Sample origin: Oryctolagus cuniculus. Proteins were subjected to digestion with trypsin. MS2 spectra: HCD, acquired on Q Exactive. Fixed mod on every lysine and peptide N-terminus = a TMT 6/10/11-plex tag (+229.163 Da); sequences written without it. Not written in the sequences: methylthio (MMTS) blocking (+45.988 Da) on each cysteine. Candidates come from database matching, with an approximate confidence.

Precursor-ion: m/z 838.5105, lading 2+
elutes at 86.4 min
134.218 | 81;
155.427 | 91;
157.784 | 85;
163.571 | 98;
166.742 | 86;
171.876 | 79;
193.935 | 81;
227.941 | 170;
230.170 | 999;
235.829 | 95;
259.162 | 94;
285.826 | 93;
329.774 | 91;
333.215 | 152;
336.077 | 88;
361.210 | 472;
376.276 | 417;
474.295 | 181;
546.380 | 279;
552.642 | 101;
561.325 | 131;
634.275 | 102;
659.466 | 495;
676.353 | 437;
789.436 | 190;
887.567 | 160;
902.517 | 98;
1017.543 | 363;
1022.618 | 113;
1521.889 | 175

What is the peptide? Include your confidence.
MISDIIDLGLK
ID confidence: 0.99
Alternatives: none

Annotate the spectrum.
230.170 (intact tag), 333.215 (a1), 361.210 (b1), 376.276 (y1), 474.295 (b2), 546.380 (y3), 561.325 (b3), 659.466 (y4), 676.353 (b4), 789.436 (b5), 887.567 (y6), 902.517 (b6), 1017.543 (b7)